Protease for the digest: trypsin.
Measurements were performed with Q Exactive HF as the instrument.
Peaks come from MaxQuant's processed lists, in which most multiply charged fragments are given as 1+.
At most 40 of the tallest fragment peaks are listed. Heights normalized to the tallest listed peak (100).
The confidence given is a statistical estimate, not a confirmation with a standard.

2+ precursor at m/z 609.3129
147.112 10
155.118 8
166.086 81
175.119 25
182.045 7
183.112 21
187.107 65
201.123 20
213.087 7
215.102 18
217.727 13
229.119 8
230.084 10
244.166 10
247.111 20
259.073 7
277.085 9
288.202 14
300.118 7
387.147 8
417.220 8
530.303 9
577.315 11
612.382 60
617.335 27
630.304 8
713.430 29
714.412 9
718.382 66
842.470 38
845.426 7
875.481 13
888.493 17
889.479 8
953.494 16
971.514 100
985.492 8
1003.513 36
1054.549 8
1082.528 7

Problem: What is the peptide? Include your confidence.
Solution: VM[Oxidation]EETPNILR (secure, 99%)

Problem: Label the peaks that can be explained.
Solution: y1 = 175.119, b2-CH4SO = 183.112, b2 = 247.111, y2 = 288.202, parent-CH4SO²⁺ = 577.315, y5 = 612.382, y6 = 713.430, y7 = 842.470, y8-H2O = 953.494, y8 = 971.514, y9-CH4SO = 1054.549

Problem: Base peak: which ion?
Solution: The peak at m/z 971.514 is the ion y8, which here means the last 8 residues (EETPNILR), charge 1+.

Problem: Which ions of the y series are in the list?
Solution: y1, y2, y5, y6, y7 and y8.